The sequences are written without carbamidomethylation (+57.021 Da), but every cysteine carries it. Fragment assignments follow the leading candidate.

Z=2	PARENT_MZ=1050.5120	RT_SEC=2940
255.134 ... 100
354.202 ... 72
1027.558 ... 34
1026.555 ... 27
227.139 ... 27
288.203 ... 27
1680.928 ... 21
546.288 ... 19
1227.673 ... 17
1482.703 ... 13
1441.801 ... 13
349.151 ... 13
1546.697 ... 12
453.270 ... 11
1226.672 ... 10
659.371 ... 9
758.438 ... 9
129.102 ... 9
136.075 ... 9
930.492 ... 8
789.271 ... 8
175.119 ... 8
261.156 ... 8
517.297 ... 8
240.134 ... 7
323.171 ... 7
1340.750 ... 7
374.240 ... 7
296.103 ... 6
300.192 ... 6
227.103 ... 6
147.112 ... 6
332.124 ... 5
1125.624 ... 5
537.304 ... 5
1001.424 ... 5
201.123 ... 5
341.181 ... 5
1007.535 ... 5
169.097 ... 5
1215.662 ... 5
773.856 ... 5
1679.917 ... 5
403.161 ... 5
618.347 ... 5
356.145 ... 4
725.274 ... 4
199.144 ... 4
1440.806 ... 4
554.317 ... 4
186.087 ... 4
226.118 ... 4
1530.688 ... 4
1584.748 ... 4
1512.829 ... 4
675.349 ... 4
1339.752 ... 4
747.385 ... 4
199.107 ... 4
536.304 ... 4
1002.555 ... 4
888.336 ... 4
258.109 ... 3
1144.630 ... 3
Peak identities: 147.112 y1, 261.156 y2, 374.240 y3, 546.288 y5, 659.371 y6, 758.438 y7, 930.492 y9, 1546.697 y14, 773.856 y14(2+), 255.134 b2, 354.202 b3, 453.270 b4, 554.317 b5, 129.102 y1-H2O, 1482.703 y14-CH4SO, 536.304 b5-H2O, 227.139 a2, 199.107 int TP, 199.144 int VV, 201.123 int VT, 227.103 int PE, 300.192 int VVT, 356.145 int PEE
First choice: [Delta:H(2)C(2)]-VEVVTPEENM[Oxidation]GDVIGDLNK
Est. probability: 0.85
Runners-up: none of these, 0.15
Modified residues: an acetaldehyde adduct on the N-terminus and oxidation on M10; Calculated monoisotopic mass: 2099.0093 Da; Precursor mass error: +0.1 ppm; Explained intensity: 52%; Backbone bonds with an ion: 11 of 18; Protein's organism: Prevotella intermedia

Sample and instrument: Taxon: Prevotella intermedia ATCC 25611 = DSM 20706. Sample conditions: strain: ATCC 25611; medium: brain-heart infusion and tryptic soy broth with hemin, vitamin K and cysteine; time: 24 h growth. The enzyme used for digestion was trypsin. The mass spectrometer was Orbitrap Fusion Lumos.